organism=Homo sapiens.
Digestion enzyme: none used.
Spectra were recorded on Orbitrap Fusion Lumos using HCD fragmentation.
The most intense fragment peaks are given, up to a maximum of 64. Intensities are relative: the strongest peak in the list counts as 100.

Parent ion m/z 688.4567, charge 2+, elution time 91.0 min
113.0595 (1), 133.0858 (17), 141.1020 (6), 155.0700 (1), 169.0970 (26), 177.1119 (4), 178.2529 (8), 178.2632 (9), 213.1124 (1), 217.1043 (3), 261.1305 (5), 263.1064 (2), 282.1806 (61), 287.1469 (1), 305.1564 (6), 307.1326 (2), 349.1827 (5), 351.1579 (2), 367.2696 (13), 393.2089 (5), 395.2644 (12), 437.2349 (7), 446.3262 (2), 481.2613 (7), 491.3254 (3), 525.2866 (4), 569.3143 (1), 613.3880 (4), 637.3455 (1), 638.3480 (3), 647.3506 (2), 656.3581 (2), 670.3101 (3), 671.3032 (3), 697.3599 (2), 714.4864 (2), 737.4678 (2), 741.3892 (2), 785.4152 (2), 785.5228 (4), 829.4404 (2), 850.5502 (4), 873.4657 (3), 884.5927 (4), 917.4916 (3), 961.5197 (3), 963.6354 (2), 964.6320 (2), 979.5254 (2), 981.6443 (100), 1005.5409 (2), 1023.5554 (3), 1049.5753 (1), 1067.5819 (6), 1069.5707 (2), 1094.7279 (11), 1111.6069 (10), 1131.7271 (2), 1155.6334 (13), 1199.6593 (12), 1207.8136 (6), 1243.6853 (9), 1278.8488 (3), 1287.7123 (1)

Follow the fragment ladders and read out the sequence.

The precursor m/z of 688.4567 at charge 2+ translates to a neutral mass of 1374.899 Da.

Take water plus a proton (19.018) as the start and read the y series from the C-terminus:
y ion 714.4864: +695.4686 = a stretch of undetermined residues
y ion 785.5228: +71.0364 = A
y ion 884.5927: +99.0699 = V
y ion 981.6443: +97.0516 = P
y ion 1094.7279: +113.0836 = L/I
y ion 1207.8136: +113.0857 = L/I
y ion 1278.8488: +71.0352 = A
End of the y ladder to MH+: 97.06 = P

Start at 1.007 (a proton) and follow the b series from the N-terminus:
b2 169.0970: +168.0897 = a gap consistent with A + P
b3 282.1806: +113.0836 = L/I
b4 395.2644: +113.0838 = L/I
b ion 1131.7271: +736.4627 = a stretch of undetermined residues
MH+ less water exceeds the last b ion by 226.17, corresponding to possibly L/I + L/I

The complement of y 714.4864 lies 469.30 from b 1131.7271: a stretch of undetermined residues

Sequence with mass gaps: PALLPVA(469.30 Da)(226.17 Da). Each L may be isoleucine.

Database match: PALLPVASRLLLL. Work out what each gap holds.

469.30 Da is SRLL, whose residues add up to 469.301.
226.17 Da is LL, whose residues add up to 226.168.
Total: 1374.896 Da calculated, 1374.899 Da from the precursor.

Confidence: high
Fragment assignments:
- y9+, 981.64
- b3+, 282.18
- b2+, 169.10
- a4+, 367.27
- b4+, 395.26
- y10+, 1094.73
- a2+, 141.10
- y11+, 1207.81
- y8+, 884.59
- y7+, 785.52
- y12+, 1278.85
- y9++, 491.33
- y6+, 714.49
- b11+, 1131.73
- y9-H2O+ iso1, 964.63
- y9-H2O+, 963.64